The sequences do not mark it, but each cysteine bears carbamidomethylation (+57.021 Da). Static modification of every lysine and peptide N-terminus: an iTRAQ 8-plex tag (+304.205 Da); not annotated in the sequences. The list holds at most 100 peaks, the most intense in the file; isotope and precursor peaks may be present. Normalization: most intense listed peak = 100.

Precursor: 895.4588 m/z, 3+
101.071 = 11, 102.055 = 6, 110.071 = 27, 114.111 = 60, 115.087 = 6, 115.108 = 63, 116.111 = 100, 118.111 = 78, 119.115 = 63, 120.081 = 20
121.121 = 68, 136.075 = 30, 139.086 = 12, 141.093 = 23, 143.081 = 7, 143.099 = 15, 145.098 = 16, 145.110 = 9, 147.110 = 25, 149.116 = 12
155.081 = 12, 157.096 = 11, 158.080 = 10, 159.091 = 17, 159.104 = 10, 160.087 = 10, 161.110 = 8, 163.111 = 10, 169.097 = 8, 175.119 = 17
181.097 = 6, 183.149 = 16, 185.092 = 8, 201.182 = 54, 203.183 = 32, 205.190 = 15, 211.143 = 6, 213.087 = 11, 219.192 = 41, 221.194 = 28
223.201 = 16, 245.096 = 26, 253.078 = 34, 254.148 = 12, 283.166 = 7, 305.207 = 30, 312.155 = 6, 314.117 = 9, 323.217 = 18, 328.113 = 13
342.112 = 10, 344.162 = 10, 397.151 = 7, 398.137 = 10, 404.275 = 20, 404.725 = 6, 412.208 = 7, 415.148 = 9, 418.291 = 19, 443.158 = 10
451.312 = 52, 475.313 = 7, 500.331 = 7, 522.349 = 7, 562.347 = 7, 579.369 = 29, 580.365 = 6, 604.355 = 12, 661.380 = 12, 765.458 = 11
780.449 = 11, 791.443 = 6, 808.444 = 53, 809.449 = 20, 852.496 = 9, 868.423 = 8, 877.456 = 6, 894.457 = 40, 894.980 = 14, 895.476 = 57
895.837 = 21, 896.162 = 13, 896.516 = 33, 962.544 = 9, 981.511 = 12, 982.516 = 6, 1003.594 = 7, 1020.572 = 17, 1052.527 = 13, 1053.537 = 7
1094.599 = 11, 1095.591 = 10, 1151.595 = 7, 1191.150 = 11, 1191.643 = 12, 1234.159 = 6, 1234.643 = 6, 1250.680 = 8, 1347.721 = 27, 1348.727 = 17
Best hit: VAEGFPM(ox)VVSPDDPASWGAK
Match probability: 85%
Runners-up: VAEGFP(ox)MVVSPDDPASWGAK (prob. 15%)
The site of the modification is ambiguous.
PTMs: oxidation on M7
Monoisotopic mass: 2683.3777 Da
Precursor error: -8.6 ppm
Explained intensity: 41%
Bond coverage: 14 of 19
Organism: Penaeus vannamei
Neutral mass: 2683.355 Da
Order taken from the database: P6-M7, S10-D13, P14-A15
What each peak is under the best match:
imm. E 102.06
reporter 114.11
reporter 115.11
reporter 116.11
reporter 118.11
reporter 119.12
reporter 121.12
imm. W 159.09
internal PDD 328.11
internal PM(ox)V 344.16
b1 404.28
y1 451.31
b2 475.31
y2 522.35
y3-NH3 562.35
y3 579.37
b3 604.36
b4 661.38
y4 765.46
a5 780.45
b5 808.44
b5+i 809.45
y5 852.50
y7 1020.57
b7 1052.53
b7+i 1053.54
b8 1151.60
b9 1250.68

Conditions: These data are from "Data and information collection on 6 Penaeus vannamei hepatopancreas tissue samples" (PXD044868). In terms of species, the sample is from Penaeus vannamei. Experimental condition: material: hepatopancreas; treatment: white spot syndrome virus infection; time: 12 h post infection. Protease used: trypsin. Spectrometer: Q Exactive HF.